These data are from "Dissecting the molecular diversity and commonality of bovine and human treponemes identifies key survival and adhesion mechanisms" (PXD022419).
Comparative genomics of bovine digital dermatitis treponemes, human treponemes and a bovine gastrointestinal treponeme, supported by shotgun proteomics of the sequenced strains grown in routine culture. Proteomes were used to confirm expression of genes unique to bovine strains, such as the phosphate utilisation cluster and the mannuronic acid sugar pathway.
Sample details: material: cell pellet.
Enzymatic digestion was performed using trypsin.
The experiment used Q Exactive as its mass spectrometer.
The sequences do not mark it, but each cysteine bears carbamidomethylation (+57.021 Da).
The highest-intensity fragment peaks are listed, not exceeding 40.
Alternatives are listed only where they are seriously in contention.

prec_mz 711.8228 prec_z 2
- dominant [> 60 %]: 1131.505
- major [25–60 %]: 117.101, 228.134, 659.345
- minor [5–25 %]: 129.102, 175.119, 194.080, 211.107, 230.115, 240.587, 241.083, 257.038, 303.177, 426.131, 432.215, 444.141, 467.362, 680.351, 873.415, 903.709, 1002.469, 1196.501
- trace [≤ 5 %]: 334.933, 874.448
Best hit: VQEEM[Oxidation]MNLEQR
Assignment confidence: 0.60
Close rivals: VQEEMM[Oxidation]NLEQR, probability 0.40
These differ only in where the modification sits.
Peak labels for the leading candidate: 175.12 is y1, 211.11 is b2-NH3, 228.13 is b2, 303.18 is y2, 659.35 is y5, 1002.47 is y8-CH4SO, 1131.51 is y9-CH4SO